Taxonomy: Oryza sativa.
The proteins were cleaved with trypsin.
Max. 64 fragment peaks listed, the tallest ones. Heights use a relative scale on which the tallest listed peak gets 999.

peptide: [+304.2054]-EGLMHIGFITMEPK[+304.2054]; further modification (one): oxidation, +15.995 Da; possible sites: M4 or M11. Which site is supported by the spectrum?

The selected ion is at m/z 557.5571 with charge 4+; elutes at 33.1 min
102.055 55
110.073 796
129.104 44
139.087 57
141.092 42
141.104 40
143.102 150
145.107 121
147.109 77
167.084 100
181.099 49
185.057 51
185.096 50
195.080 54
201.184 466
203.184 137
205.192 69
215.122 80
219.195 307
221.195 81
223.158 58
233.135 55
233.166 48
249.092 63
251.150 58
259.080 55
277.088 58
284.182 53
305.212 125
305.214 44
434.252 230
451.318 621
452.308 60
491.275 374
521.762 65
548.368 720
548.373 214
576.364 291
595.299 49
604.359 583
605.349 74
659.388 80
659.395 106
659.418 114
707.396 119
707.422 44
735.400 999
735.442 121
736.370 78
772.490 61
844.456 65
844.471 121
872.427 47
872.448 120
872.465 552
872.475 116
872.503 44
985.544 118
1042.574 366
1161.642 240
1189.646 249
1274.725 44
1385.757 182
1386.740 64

The peptide is [+304.2054]-EGLMHIGFITM[+15.9949]EPK[+304.2054]; the site is M11. The signal assigned to b_4 at 735.400, b_5 at 872.465 and b_7 at 1042.574 is compatible with M11 and not with M4.

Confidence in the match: confident, 99%
Annotated peaks:
102.055 → E immonium
110.073 → H immonium
249.092 → TM[+15.9949] internal
251.150 → HI internal
305.212 → intact tag
434.252 → b_1
451.318 → y_1
491.275 → b_2
548.373 → y_2
576.364 → a_3
604.359 → b_3
659.395 → y_3-18
735.400 → b_4
844.471 → a_5
872.465 → b_5
985.544 → b_6
1042.574 → b_7
1161.642 → a_8
1189.646 → b_8
1385.757 → b_10-18